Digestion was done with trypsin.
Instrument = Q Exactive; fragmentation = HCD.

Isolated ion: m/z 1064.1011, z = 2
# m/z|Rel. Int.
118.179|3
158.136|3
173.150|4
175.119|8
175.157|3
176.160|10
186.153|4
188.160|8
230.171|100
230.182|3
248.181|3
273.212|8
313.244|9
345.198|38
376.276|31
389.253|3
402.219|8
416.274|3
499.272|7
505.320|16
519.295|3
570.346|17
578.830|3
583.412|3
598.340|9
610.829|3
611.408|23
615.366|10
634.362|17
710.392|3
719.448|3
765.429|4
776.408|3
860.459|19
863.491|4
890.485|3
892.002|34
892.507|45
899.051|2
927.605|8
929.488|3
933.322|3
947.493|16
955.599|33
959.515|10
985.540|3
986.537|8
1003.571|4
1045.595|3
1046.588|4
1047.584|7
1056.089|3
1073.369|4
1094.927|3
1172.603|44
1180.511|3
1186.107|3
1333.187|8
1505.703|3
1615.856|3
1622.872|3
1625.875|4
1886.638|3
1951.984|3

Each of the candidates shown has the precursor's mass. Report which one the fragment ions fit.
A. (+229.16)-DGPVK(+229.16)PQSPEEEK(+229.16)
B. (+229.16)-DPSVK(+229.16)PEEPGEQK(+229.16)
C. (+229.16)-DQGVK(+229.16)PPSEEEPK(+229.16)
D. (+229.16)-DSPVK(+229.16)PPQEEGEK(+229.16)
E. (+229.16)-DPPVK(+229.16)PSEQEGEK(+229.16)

Answer: A

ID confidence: confident, 99%
Interpreted peaks: 230.171: cleaved tag | 345.198: b1 | 376.276: y1 | 402.219: b2 | 499.272: b3 | 505.320: y2 | 570.346: a4 | 598.340: b4 | 611.408: int. GPVK(+229.16) | 634.362: y3 | 765.429: y9^2 | 860.459: y5 | 863.491: y11^2 | 892.002: y12^2 | 892.507: y12^2 M+1 | 927.605: a5 | 929.488: y6-H2O | 947.493: y6 | 955.599: b5 | 1172.603: y8 | 1622.872: b11